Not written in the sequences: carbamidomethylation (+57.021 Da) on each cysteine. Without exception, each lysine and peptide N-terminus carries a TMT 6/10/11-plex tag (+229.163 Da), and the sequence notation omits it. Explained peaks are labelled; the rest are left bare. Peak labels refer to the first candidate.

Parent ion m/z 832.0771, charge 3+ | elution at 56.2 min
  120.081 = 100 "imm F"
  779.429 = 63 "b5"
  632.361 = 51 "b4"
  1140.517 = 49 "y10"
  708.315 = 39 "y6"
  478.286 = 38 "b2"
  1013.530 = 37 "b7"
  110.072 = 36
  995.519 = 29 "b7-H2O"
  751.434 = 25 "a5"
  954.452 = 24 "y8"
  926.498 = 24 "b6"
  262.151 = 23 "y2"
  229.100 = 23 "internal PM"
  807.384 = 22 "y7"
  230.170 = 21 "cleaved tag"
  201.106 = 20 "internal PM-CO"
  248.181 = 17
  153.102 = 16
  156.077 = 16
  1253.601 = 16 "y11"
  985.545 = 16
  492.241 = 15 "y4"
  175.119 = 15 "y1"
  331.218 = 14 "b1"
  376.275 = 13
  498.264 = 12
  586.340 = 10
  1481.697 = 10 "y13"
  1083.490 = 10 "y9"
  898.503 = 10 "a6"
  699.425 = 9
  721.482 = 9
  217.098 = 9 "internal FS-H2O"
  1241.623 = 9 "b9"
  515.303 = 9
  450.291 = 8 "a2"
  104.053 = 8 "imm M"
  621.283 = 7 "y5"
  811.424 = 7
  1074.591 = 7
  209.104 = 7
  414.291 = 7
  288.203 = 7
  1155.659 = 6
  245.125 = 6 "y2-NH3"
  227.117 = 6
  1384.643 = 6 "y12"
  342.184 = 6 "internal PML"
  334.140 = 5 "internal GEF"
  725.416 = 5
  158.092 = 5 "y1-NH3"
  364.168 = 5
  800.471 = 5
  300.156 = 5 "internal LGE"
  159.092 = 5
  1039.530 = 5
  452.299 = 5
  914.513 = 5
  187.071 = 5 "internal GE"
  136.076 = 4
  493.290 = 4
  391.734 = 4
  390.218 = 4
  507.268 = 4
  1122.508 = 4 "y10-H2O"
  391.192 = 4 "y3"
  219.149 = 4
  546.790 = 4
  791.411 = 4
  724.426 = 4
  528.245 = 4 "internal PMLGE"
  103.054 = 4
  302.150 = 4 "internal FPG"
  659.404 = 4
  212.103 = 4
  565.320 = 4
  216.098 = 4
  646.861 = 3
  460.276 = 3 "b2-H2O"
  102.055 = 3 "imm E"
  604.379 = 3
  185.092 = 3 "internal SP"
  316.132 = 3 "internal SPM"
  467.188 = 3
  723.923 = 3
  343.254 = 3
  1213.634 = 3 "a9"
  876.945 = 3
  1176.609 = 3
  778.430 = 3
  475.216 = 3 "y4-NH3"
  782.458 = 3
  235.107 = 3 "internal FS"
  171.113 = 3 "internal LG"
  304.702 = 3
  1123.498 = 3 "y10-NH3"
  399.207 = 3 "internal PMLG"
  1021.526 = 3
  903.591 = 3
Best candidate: TFPGFFSPMLGEFVSETESR, probability 99%
Modifications: only the fixed ones; Share of listed intensity explained: 70%; Bonds covered: 18 of 19; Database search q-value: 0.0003; Protein: Fibrinogen alpha chain (FGA, P02671); Protein's organism: Homo sapiens; Measured neutral mass: 2493.209 Da

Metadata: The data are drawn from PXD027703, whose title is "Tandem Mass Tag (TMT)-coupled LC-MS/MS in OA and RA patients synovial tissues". The origin of the sample is Homo sapiens. The sample: run type: fraction series; material: synovial tissue; mixed groups: rheumatoid arthritis pools and osteoarthritis pools; extract: high pH reversed-phase peptide fraction. Digestion protease: trypsin. Note that the data were acquired on Q Exactive with HCD fragmentation.